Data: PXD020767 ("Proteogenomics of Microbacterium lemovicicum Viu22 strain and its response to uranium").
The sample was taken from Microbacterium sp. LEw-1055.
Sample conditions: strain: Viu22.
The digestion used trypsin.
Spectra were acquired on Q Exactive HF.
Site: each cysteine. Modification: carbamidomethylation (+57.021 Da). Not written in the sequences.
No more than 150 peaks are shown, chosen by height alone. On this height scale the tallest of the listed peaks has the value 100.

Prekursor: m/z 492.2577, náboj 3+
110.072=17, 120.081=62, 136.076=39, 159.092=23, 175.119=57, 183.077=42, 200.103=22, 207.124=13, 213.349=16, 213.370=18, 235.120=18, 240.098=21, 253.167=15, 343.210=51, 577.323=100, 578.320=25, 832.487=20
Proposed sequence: AQQEWAALPHPAR
Probability correct: 90%
Modifications: none | Molecular formula: C66H99N21O18 | Intensity explained: 65% | Backbone bonds with an ion: 5 of 12 | Order not fixed by the main ion series: A1-Q2, Q3-W5, A6-L8, P9-H10, P11-A12
Fragment assignments:
175.119	y1 +R
343.210	y3 +PA
577.323	y5 +PH
832.487	y8 +AAL
200.103	b2 +AQ
183.077	b2-NH3
207.124	internal PH-CO
235.120	internal PH
110.072	imm. H
159.092	imm. W